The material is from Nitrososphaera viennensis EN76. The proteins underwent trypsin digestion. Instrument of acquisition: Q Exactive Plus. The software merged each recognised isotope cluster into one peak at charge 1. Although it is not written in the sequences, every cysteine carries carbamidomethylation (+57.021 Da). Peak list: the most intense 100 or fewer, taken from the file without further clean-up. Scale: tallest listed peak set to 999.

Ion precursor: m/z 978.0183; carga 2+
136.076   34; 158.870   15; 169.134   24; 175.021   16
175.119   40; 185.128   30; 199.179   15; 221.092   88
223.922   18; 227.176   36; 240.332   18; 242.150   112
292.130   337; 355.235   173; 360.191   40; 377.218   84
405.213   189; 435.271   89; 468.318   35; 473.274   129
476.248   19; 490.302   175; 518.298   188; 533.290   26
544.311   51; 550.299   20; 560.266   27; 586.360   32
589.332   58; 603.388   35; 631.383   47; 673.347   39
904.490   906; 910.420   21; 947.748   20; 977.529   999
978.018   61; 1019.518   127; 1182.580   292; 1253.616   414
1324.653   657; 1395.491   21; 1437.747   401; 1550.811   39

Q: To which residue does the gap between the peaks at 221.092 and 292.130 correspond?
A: Between the peaks lies a gap of 71.038, matching alanine (A), for which the residue mass is 71.037.

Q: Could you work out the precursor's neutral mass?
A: Multiplying (m/z − 1.00728) by 2 gives a neutral mass of 1954.022 Da.

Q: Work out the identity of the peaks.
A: y1 +R at 175.12 | y3 +IF at 435.27 | y4 +D at 550.30 | y7 +PKE at 904.49 | y8 +D at 1019.52 | y9 +Y at 1182.58 | y10 +A at 1253.62 | y11 +A at 1324.65 | y12 +L at 1437.75 | y13 +L at 1550.81 | b2 +YG at 221.09 | b3 +A at 292.13 | b4 +L at 405.21 | b5 +L at 518.30 | b6 +L at 631.38 | a4 at 377.22 | a5 at 490.30 | a6 at 603.39 | parent²⁺ at 978.02 | int AL at 185.13 | int LL-CO at 199.18 | int LL at 227.18 | int GAL at 242.15 | int GALL at 355.24 | immonium Y at 136.08

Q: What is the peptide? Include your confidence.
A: YGALLLAAYDPKEDIFR - 0.99

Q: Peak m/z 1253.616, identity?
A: m/z 1253.616 is identified as y10, representing the last 10 residues (AYDPKEDIFR), charge 1+.

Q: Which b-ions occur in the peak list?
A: b2, b3, b4, b5 and b6.

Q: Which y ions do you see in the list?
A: y1, y3, y4, y7, y8, y9, y10, y11, y12 and y13.

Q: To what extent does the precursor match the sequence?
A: The theoretical value, m/z 978.0173, yields a relative error of +1.0 ppm.